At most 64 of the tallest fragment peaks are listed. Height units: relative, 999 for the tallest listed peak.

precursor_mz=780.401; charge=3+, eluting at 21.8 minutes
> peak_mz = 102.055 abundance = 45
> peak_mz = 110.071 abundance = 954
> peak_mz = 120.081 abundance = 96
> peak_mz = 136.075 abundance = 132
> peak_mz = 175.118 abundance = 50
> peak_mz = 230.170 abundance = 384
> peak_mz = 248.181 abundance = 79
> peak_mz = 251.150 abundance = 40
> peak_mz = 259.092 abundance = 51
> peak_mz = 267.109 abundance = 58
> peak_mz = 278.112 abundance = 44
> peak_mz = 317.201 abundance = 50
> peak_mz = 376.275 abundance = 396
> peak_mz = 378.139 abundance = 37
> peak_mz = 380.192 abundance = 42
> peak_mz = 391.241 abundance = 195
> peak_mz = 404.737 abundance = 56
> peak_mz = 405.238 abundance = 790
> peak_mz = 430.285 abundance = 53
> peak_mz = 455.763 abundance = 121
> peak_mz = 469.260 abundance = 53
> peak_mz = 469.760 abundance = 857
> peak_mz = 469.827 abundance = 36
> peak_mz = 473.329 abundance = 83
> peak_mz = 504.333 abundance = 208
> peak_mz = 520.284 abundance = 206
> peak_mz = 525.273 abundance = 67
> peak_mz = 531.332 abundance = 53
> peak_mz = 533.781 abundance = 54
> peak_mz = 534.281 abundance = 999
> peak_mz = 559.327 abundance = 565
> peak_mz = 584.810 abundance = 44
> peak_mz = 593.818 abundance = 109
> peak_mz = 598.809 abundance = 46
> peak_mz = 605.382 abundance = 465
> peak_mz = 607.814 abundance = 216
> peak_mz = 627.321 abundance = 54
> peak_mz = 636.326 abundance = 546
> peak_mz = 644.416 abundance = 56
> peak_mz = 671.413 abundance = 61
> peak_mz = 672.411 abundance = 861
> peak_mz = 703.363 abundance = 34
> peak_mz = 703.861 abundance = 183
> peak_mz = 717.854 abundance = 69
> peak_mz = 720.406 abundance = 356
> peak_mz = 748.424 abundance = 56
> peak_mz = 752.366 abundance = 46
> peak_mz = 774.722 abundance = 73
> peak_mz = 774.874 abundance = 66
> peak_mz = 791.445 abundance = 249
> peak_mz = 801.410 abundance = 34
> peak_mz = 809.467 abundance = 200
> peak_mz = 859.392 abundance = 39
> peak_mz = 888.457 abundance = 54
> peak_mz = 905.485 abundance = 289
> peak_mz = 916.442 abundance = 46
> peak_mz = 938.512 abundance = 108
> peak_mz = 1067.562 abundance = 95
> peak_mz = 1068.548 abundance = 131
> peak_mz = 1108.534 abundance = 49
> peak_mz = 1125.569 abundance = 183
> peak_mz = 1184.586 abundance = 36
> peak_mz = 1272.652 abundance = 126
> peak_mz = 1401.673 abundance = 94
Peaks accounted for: 102.055 -> immonium E, 110.071 -> immonium H, 120.081 -> immonium F, 136.075 -> immonium Y, 230.170 -> intact tag, 251.150 -> int. LH, 259.092 -> int. EE, 267.109 -> int. HE, 278.112 -> int. YN, 317.201 -> b1, 376.275 -> y1, 380.192 -> int. ELH, 405.238 -> b5^2, 430.285 -> b2, 469.760 -> b6^2, 504.333 -> y2, 525.273 -> b7-18^2, 531.332 -> a3, 534.281 -> b7^2, 559.327 -> b3, 598.809 -> b8-18^2, 605.382 -> y3, 607.814 -> b8^2, 627.321 -> b9-18^2, 636.326 -> b9^2, 644.416 -> a4, 672.411 -> b4, 717.854 -> b10^2, 720.406 -> y4, 774.722 -> precursor-17^3, 774.874 -> b11^2, 791.445 -> y5, 809.467 -> b5, 859.392 -> b13-17^2, 888.457 -> y6-17, 905.485 -> y6, 938.512 -> b6, 1067.562 -> b7, 1068.548 -> y7, 1108.534 -> y8-17, 1125.569 -> y8, 1401.673 -> y10
Suggested sequence: (tmt)-SLELHEEFGYNADTQK(tmt) - confident
Modified residues: a TMT 6/10/11-plex tag on the N-terminus and a TMT 6/10/11-plex tag on K16
Molecular formula: C98[13C]8H161N23[15N]2O34
Calculated mass: 2338.1847 Da
Explained intensity: 85%
Cleavages seen: 15 of 15
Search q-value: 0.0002
Protein: ADP ribosylation factor interacting protein 1 (ARFIP1, A0A1D5P997)
Order not shown by the fragments: none

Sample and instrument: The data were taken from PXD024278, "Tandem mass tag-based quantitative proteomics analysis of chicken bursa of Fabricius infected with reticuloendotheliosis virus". Sample origin: Gallus gallus. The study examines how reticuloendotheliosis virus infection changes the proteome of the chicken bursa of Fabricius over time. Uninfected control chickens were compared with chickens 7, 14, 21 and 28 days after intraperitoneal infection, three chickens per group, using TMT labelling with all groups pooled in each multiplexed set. The sample: strain: specific-pathogen-free chicken; material: bursa of Fabricius; fraction: 5. Peptides were generated by digestion with trypsin. Acquisition: HCD on Q Exactive Plus.